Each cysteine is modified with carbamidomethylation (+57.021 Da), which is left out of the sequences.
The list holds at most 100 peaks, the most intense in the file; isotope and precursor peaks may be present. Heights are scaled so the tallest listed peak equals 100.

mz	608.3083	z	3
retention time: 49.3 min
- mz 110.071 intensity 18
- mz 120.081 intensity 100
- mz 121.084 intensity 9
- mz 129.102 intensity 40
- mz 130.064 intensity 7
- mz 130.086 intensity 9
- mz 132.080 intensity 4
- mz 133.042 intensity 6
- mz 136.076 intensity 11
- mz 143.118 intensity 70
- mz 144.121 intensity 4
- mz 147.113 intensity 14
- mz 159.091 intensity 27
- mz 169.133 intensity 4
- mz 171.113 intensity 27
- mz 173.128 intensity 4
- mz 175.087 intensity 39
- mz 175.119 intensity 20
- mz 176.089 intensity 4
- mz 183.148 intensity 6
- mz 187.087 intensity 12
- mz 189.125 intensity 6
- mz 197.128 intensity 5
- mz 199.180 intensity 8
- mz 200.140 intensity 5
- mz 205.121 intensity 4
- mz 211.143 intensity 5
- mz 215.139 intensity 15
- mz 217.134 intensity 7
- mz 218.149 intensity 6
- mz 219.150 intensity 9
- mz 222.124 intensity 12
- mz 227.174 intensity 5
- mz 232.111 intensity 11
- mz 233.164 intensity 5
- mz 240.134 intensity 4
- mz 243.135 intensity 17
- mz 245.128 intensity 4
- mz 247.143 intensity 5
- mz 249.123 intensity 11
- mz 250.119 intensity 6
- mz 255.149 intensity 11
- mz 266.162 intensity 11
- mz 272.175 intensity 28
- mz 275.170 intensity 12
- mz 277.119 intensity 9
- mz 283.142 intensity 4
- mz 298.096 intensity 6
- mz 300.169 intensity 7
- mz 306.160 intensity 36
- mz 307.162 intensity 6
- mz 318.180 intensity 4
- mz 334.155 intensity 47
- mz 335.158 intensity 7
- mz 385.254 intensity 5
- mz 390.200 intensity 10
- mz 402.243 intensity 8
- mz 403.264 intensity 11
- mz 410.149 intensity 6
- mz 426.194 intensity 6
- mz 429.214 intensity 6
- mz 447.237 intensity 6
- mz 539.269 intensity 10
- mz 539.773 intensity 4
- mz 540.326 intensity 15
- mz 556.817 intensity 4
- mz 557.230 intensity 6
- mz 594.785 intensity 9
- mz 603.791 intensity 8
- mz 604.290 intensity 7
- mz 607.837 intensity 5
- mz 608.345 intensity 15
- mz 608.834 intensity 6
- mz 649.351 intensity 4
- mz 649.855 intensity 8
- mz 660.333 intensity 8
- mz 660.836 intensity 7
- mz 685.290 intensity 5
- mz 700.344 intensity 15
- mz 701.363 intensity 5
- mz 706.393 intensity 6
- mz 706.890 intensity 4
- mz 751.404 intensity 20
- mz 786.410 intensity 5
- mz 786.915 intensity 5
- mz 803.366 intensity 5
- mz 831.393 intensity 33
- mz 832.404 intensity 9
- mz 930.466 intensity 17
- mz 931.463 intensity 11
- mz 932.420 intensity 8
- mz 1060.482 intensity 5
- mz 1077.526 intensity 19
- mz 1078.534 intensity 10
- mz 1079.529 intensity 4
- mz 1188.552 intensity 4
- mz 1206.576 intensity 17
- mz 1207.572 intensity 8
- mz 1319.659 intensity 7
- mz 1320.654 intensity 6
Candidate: AVFWIEFVMCHKGAK (confidence 99%)
Elemental formula: C86H127N21O19S2
Theoretical neutral mass: 1821.9059 Da
Mass error: -1.5 ppm
Explained intensity: 68%
Measured neutral mass: 1821.903 Da
Stretches of unproven order: A1-V2, M9-C10
Ion assignments:
110.07: Imm-H
120.08: Imm-F
121.08: Imm-F 13C
129.10: y1-18
130.09: y1-17
133.04: Imm-C(cam)
143.12: a2
144.12: a2 13C
147.11: y1
159.09: Imm-W
171.11: b2
200.14: y2-18
215.14: int(IE-28)
218.15: y2
219.15: int(VF-28)
243.14: int(IE)
247.14: int(VF)
249.12: int(EF-28)
266.16: int(HK)
275.17: y3
277.12: int(EF)
298.10: int(CH)
300.17: b3-18
306.16: int(FW-28)
307.16: int(FW-28) 13C
318.18: b3
334.16: int(FW)
335.16: int(FW) 13C
385.25: y4-18
390.20: int(IEF)
403.26: y4
426.19: int(CHK)
429.21: int(WIE)
447.24: int(FWI)
539.27: y9^2
539.77: y9^2 13C
540.33: y5
557.23: int(MCHK)
594.79: y10-18^2
603.79: y10^2
604.29: y10^2 13C
660.33: y11^2
660.84: y11^2 13C
831.39: y7
832.40: y7 13C
930.47: y8
931.46: y8 13C
1077.53: y9
1078.53: y9 13C
1079.53: y9 13C2
1188.55: y10-18
1206.58: y10
1207.57: y10 13C
1319.66: y11
1320.65: y11 13C

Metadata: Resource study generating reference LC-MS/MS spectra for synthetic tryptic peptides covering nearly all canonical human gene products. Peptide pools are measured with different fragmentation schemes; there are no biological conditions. Conditions of this sample: run type: standard. Fragmentation: HCD. Sample: chemically synthesised peptides.